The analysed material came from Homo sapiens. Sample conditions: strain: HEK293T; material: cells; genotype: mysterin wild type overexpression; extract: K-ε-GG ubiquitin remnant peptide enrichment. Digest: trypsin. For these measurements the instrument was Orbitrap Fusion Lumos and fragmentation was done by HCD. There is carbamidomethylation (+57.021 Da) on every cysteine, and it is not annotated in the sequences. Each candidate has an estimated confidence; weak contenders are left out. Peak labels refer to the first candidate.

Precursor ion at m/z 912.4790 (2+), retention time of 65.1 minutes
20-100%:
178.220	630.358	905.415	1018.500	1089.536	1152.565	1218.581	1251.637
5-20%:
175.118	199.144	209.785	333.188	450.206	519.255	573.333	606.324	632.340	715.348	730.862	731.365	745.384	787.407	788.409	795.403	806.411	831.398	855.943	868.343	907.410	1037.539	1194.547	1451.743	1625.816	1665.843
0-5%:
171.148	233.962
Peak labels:
- y1, 175.118
- y3, 333.188
- y5, 519.255
- y6, 632.340
- y7, 795.403
- y8, 1037.539
- y9, 1152.565
- y10, 1251.637
- y12, 1451.743
- y14, 1625.816
- b2, 199.144
- b6, 573.333
- b8, 787.407
- a2, 171.148
- b8 iso1, 788.409
Match: VVSSSIVDK(+114.04)YIGESAR - 0.99
Calculated mass: 1822.9425 Da
Precursor error: +0.5 ppm
Intensity explained: 34%
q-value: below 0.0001
Taxon: Homo sapiens
Observed mass: 1822.943 Da
Order not fixed by the main ion series: S5-I6, G12-E13, S14-A15